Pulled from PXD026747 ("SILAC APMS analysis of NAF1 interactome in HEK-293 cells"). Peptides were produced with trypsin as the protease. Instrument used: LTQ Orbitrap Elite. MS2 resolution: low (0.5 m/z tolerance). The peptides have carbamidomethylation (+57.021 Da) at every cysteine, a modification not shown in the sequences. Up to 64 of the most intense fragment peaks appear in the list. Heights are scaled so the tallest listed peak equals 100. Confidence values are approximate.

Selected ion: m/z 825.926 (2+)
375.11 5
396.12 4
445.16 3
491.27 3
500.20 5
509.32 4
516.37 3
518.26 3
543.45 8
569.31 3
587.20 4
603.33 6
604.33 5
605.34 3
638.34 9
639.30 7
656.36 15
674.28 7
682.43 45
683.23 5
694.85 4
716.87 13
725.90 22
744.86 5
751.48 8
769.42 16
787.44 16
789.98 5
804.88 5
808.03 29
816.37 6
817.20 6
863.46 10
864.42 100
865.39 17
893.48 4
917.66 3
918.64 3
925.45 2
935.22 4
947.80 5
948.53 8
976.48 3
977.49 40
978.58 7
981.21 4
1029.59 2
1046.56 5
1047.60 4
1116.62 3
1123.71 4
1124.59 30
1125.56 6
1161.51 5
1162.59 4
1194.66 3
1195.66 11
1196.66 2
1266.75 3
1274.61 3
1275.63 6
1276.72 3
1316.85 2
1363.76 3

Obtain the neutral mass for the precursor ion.
The m/z less the proton mass (1.00728), all multiplied by 2, is 1649.837 Da.

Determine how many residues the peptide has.
Residues: 16.

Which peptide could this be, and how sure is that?
LSSPAAFLPACNSPSK[Label:2H(4)]
Certainty: very strong, 99%
Competing matches: none

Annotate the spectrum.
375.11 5 unassigned
396.12 4 unassigned
445.16 3 unassigned
491.27 3 unassigned
500.20 5 unassigned
509.32 4 b6-H2O
516.37 3 unassigned
518.26 3 y5-H2O
543.45 8 unassigned
569.31 3 unassigned
587.20 4 unassigned
603.33 6 unassigned
604.33 5 unassigned
605.34 3 unassigned
638.34 9 unassigned
639.30 7 unassigned
656.36 15 b7-H2O
674.28 7 b7
682.43 45 y13++
683.23 5 unassigned
694.85 4 unassigned
716.87 13 y14-H2O++
725.90 22 y14++
744.86 5 unassigned
751.48 8 unassigned
769.42 16 b8-H2O or y15++
787.44 16 b8
789.98 5 unassigned
804.88 5 unassigned
808.03 29 unassigned
816.37 6 unassigned
817.20 6 unassigned
863.46 10 unassigned
864.42 100 y8
865.39 17 y8 13C
893.48 4 unassigned
917.66 3 unassigned
918.64 3 unassigned
925.45 2 unassigned
935.22 4 unassigned
947.80 5 unassigned
948.53 8 unassigned
976.48 3 unassigned
977.49 40 y9
978.58 7 y9 13C
981.21 4 unassigned
1029.59 2 unassigned
1046.56 5 unassigned
1047.60 4 unassigned
1116.62 3 unassigned
1123.71 4 unassigned
1124.59 30 y10
1125.56 6 y10 13C
1161.51 5 unassigned
1162.59 4 unassigned
1194.66 3 unassigned
1195.66 11 y11
1196.66 2 y11 13C
1266.75 3 y12
1274.61 3 unassigned
1275.63 6 unassigned
1276.72 3 unassigned
1316.85 2 unassigned
1363.76 3 y13

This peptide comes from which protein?
C2 domain-containing protein 5 (C2CD5, Q86YS7), residues 248 to 263.

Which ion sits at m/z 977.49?
Peak at m/z 977.49, assigned y9: the last 9 residues (LPACNSPSK), charge 1+.

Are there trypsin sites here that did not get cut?
None present.